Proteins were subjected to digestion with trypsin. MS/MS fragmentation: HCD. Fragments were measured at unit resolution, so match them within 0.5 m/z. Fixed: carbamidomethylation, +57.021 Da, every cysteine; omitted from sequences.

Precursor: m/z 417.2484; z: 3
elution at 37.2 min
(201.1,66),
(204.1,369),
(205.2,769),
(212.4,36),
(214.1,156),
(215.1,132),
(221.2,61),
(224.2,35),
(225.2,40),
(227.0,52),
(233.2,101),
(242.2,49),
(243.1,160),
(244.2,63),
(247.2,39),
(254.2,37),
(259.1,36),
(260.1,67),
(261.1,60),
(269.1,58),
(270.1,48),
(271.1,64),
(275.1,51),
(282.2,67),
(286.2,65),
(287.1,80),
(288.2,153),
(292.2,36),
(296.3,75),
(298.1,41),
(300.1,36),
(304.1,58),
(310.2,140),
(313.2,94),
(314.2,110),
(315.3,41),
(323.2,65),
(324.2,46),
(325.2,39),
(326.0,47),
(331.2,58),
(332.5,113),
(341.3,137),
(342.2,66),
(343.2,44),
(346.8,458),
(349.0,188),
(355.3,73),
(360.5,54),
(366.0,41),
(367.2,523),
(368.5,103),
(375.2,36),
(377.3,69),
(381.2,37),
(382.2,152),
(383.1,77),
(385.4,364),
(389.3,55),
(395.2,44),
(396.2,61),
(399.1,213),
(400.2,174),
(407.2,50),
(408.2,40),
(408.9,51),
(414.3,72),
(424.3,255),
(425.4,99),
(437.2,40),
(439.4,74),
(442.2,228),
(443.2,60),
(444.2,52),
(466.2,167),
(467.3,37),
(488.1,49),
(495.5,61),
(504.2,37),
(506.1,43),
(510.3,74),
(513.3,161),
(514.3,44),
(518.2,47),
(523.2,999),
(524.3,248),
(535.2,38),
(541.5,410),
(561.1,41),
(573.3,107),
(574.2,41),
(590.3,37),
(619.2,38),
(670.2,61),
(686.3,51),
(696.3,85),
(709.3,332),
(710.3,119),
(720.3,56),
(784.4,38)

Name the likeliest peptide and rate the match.
KIVTVWGVGYK - firm

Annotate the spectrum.
214.1 (a2), 242.2 (b2), 310.2 (y2), 313.2 (a3), 341.3 (b3), 367.2 (y3), 424.3 (b4-H2O), 425.4 (b4-H2O 13C), 442.2 (b4 or b8^2), 466.2 (y4), 467.3 (y4 13C), 523.2 (y5), 524.3 (y5 13C), 709.3 (y6), 710.3 (y6 13C), 784.4 (b7)

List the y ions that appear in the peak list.
y2, y3, y4, y5 and y6.

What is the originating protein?
Transcriptional regulatory protein ResD (resD, P35163), residues 224 to 234.

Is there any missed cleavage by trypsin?
Yes, 1; the enzyme did not cut after K1.